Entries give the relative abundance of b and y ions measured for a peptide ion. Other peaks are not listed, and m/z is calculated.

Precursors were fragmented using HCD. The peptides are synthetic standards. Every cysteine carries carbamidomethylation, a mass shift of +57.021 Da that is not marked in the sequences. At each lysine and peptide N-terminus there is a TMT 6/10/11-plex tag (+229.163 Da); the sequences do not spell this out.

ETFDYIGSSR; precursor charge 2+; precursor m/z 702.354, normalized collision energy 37
1. 175.119=180 y1
2. 262.151=40 y2
3. 349.183=20 y3
4. 359.213=190 b1
5. 406.204=70 y4
6. 460.260=120 b2
7. 519.289=60 y5
8. 607.329=80 b3
9. 682.352=800 y6
10. 722.356=1000 b4
11. 797.379=90 y7
12. 885.419=460 b5
13. 944.447=100 y8
14. 998.503=100 b6
15. 1045.495=240 y9
16. 1055.525=80 b7
17. 1142.557=30 b8

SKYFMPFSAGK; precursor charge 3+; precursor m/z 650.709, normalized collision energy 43
1. 317.202=140 b1
2. 337.734=260 b2(2+)
3. 376.276=440 y1
4. 418.247=10 y6(2+)
5. 419.265=690 b3(2+)
6. 433.297=570 y2
7. 492.800=1000 b4(2+)
8. 504.334=420 y3
9. 558.320=350 b5(2+)
10. 591.366=650 y4
11. 606.846=20 b6(2+)
12. 674.460=140 b2
13. 680.380=120 b7(2+)
14. 723.896=20 b8(2+)
15. 738.435=240 y5
16. 817.462=30 y10(2+)
17. 835.488=420 y6
18. 837.523=200 b3
19. 966.528=50 y7
20. 984.592=150 b4
21. 1115.632=40 b5

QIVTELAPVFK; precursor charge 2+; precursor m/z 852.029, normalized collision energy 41
1. 358.229=1000 b1
2. 376.276=330 y1
3. 471.313=470 b2
4. 523.344=320 y2
5. 570.381=250 b3
6. 622.413=30 y3
7. 671.429=130 b4
8. 719.465=430 y4
9. 790.502=110 y5
10. 800.472=280 b5
11. 903.586=40 y6
12. 913.556=140 b6
13. 984.593=90 b7
14. 1032.629=20 y7
15. 1133.677=30 y8
16. 1232.745=10 y9

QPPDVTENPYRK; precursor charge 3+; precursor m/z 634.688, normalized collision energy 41
1. 358.229=620 b1
2. 376.276=230 y1
3. 396.750=80 y4(2+)
4. 453.772=240 y5(2+)
5. 455.282=20 b2
6. 568.817=50 y7(2+)
7. 618.351=390 y8(2+)
8. 667.361=270 b4
9. 675.864=130 y9(2+)
10. 724.391=410 y10(2+)
11. 763.894=20 b11(2+)
12. 766.430=60 b5
13. 772.917=1000 y11(2+)
14. 792.493=60 y4
15. 867.477=20 b6
16. 906.536=70 y5
17. 996.520=20 b7
18. 1035.578=20 y6
19. 1136.626=70 y7
20. 1235.695=50 y8
21. 1350.721=20 y9
22. 1370.679=30 b10
23. 1447.774=80 y10
24. 1544.827=60 y11

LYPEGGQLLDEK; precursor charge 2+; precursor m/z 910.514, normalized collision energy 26
1. 343.254=470 b1
2. 376.276=170 y1
3. 505.318=610 y2
4. 506.318=1000 b2
5. 603.370=10 b3
6. 620.345=120 y3
7. 657.859=100 y10(2+)
8. 732.413=130 b4
9. 733.429=120 y4
10. 739.390=170 y11(2+)
11. 789.434=30 b5
12. 846.513=70 y5
13. 974.514=60 b7
14. 1031.593=40 y7
15. 1087.599=40 b8
16. 1088.615=150 y8
17. 1200.683=50 b9
18. 1217.657=30 y9
19. 1314.710=520 y10
20. 1315.710=540 b10
21. 1444.752=50 b11
22. 1477.774=150 y11

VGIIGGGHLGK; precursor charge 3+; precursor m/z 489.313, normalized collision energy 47
1. 329.239=290 b1
2. 342.224=40 y4(2+)
3. 376.276=180 y1
4. 386.260=830 b2
5. 433.297=1000 y2
6. 499.344=770 b3
7. 546.381=400 y3
8. 612.428=150 b4
9. 669.450=140 b5
10. 683.440=20 y4
11. 726.471=230 b6
12. 783.493=220 b7
13. 854.505=20 y7

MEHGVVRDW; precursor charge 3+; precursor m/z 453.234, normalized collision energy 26
1. 205.097=10 y1
2. 314.160=540 b3(2+)
3. 320.124=10 y2
4. 342.670=410 b4(2+)
5. 361.211=70 b1
6. 392.205=100 b5(2+)
7. 434.725=80 y7(2+)
8. 476.225=50 y3
9. 490.253=830 b2
10. 575.294=450 y4
11. 577.303=30 b8(2+)
12. 627.312=60 b3
13. 674.362=250 y5
14. 684.334=70 b4
15. 731.383=1000 y6
16. 868.442=20 y7

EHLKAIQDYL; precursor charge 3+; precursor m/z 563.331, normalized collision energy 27
1. 132.102=74 y1
2. 248.639=19 b2(2+)
3. 295.165=167 y2
4. 410.192=37 y3
5. 483.810=222 b4(2+)
6. 496.272=56 b2
7. 519.329=241 b5(2+)
8. 538.251=93 y4
9. 575.871=685 b6(2+)
10. 639.900=426 b7(2+)
11. 697.414=1000 b8(2+)
12. 778.945=296 b9(2+)

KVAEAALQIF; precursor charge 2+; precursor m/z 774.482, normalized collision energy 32
1. 166.086=30 y1
2. 279.170=30 y2
3. 479.310=100 b5(2+)
4. 514.829=370 b6(2+)
5. 571.371=440 b7(2+)
6. 587.428=20 b1
7. 635.400=1000 b8(2+)
8. 686.497=10 b2
9. 691.942=130 b9(2+)
10. 757.534=10 b3
11. 886.576=30 b4
12. 957.613=40 b5
13. 1028.651=100 b6
14. 1141.734=110 b7
15. 1269.793=60 b8

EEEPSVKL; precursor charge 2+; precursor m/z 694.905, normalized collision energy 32
1. 359.213=330 b1
2. 488.255=440 b2
3. 489.360=300 y2
4. 588.428=90 y3
5. 617.298=870 b3
6. 629.358=770 b7(2+)
7. 675.460=50 y4
8. 714.351=40 b4
9. 772.513=1000 y5
10. 801.383=110 b5
11. 900.451=200 b6
12. 901.556=190 y6
13. 1030.598=210 y7